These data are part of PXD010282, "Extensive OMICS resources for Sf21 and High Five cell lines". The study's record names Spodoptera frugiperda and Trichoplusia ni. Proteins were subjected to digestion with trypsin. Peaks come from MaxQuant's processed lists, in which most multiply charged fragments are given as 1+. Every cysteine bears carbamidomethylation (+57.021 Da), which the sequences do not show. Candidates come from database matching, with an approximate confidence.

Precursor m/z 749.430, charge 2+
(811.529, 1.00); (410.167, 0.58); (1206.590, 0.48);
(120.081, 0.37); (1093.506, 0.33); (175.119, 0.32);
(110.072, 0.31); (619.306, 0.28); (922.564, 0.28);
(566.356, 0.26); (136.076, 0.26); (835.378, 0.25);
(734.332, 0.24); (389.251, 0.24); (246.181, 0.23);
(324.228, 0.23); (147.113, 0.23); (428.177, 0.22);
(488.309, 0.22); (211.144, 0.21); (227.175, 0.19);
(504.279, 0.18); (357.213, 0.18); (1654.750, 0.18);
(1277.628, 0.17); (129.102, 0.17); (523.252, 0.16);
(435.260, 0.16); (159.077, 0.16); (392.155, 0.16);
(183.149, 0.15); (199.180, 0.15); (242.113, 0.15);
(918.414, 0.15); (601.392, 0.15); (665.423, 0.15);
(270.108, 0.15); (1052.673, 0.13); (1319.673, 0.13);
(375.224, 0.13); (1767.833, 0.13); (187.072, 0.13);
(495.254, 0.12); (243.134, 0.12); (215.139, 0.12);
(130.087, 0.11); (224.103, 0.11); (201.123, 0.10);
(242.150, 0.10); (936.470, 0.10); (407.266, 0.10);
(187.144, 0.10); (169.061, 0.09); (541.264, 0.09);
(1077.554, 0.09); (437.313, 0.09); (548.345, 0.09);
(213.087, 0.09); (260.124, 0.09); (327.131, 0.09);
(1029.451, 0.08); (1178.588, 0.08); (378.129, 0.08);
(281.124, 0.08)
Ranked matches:
* EGTGTLQPLLLEVK - secure
Mods: none
Elemental formula: C67H116N16O22
Share of listed intensity explained: 38%
Precursor neutral mass: 1496.845 Da
Marked peaks: 147.113 = y1, 246.181 = y2, 375.224 = y3, 488.309 = y4, 601.392 = y5, 811.529 = y7, 1052.673 = y9, 187.072 = b2, 129.102 = y1-H2O, 130.087 = y1-NH3, 357.213 = y3-H2O, 922.564 = y8-NH3, 169.061 = b2-H2O, 270.108 = b3-H2O, 327.131 = b4-H2O, 428.177 = b5-H2O, 541.264 = b6-H2O, 159.077 = a2, 260.124 = a3, 324.228 = int PLL, 437.313 = int PLLL, 566.356 = int PLLLE, 665.423 = int PLLLEV